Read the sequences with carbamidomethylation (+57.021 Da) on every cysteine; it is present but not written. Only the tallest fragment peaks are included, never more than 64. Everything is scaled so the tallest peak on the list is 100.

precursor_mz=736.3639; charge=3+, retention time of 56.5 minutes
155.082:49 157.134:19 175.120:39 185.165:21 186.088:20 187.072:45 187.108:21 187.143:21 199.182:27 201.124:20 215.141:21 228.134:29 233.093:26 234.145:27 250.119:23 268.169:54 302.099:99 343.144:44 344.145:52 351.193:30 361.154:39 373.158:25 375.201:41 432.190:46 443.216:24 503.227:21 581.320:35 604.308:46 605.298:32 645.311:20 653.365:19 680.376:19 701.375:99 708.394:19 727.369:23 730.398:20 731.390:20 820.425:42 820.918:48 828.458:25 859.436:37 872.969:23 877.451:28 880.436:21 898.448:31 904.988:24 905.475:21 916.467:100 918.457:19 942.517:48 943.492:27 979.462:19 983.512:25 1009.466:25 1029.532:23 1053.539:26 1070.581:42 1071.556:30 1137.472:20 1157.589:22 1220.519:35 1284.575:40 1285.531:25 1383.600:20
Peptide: (fo)-FGQAATM(ox)EGIGAIGGTPPAFNR (0.90)
Molecular formula: C96H147N27O31S | Theoretical neutral mass: 2206.0477 Da | Precursor error: +10.0 ppm | Share of listed intensity explained: 29% | Backbone bonds with an ion: 10 of 21 | Measured neutral mass: 2206.070 Da | Residues whose order the peaks leave open: F1-G2, T6-I10, G11-A12, G15-T16, P17-N21
Matched peaks:
175.120 → y1
701.375 → y6
351.193 → y6^2
859.436 → y8
916.467 → y9
1029.532 → y10
1157.589 → y12
233.093 → b2
361.154 → b3
432.190 → b4
503.227 → b5
898.448 → y9-H2O
979.462 → y20-NH3^2
343.144 → b3-H2O
228.134 → internal GIG

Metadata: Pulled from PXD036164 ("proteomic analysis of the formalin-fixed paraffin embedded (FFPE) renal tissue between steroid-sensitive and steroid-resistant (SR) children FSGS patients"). The sample was prepared from Homo sapiens. Protease for the digest: trypsin. Acquisition details: instrument Q Exactive HF, fragmentation HCD.